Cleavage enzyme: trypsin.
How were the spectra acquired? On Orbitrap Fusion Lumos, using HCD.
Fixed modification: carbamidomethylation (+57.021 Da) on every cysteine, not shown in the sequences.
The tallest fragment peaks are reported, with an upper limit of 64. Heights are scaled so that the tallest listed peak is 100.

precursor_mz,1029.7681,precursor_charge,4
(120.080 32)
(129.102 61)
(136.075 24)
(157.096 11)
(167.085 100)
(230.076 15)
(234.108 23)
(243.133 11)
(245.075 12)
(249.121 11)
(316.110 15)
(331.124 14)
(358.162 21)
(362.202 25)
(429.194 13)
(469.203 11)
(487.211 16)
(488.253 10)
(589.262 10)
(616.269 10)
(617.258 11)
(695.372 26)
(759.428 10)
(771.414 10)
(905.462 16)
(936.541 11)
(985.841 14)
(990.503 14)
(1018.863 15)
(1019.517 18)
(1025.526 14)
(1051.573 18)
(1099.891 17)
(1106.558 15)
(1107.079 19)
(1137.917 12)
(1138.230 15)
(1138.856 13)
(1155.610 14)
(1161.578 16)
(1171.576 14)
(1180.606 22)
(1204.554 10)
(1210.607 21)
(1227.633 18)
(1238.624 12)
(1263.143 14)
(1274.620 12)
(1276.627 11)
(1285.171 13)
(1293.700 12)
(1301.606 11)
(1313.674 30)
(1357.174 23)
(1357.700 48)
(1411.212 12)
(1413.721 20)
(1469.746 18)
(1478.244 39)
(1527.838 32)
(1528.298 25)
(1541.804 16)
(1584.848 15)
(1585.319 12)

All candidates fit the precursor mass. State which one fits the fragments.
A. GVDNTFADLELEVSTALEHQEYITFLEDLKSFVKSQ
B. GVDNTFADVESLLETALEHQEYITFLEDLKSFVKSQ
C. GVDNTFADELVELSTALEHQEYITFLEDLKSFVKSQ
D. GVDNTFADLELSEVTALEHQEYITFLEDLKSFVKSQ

(C)

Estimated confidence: probable, 90%
Peak annotations:
234.108,y2
362.202,y3
695.372,y6
936.541,y8
1051.573,y9
1180.606,y10
1293.700,y11
1541.804,y13
771.414,y13++
1106.558,y18++
1227.633,y20++
1263.143,y21++
1313.674,y22++
1357.174,y23++
1413.721,y24++
1478.244,y25++
985.841,y25+++
1018.863,y26+++
1137.917,y29+++
1161.578,y30+++
1210.607,y31+++
157.096,b2
487.211,b5
1469.746,y25-NH3++
469.203,b5-H2O
616.269,b6-H2O
617.258,b6-NH3
129.102,a2
1025.526,p-NH3++++
230.076,int DN
243.133,int EL
245.075,int DE
249.121,int TF
316.110,int ADE
331.124,int DNT
358.162,int DEL
429.194,int ADEL
120.080,imm. F
136.075,imm. Y